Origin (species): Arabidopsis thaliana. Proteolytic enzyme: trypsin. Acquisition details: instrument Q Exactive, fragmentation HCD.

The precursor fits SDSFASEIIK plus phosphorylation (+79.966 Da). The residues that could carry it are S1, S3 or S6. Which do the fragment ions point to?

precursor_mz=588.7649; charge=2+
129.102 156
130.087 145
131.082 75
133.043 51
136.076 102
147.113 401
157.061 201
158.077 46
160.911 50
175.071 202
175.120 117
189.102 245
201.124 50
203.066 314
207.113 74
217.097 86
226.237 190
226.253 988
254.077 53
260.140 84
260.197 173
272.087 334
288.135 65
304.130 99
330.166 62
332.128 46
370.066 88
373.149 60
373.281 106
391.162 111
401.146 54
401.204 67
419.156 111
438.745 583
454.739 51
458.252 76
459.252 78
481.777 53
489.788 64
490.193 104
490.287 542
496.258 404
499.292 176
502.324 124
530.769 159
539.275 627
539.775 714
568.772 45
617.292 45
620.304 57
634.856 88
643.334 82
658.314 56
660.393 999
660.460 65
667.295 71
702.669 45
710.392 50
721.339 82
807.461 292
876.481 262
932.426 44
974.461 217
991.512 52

Site: S3. Peptide: SDS(ph)FASEIIK. With the modification on S3 there is a fit to b2 at 203.066 and y8 at 974.461; with it on S1 there is not. Compatible with b3 at 370.066, y6 at 660.393 and y7 at 807.461: S3. Not compatible: S6.

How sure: secure, 99%
Fragment ions: y1-18 at 129.10 | y1-17 at 130.09 | y1 at 147.11 | a2 at 175.07 | b2 at 203.07 | y2 at 260.20 | b3-98 at 272.09 | internal SEI at 330.17 | b3 at 370.07 | y3 at 373.28 | internal ASEI at 401.20 | b4-98 at 419.16 | y8-98^2 at 438.75 | b5-98 at 490.19 | y9-98^2 at 496.26 | y4 at 502.32 | prec-98^2 at 539.78 | y6 at 660.39 | y7 at 807.46 | y8-98 at 876.48 | y8 at 974.46 | y9-98 at 991.51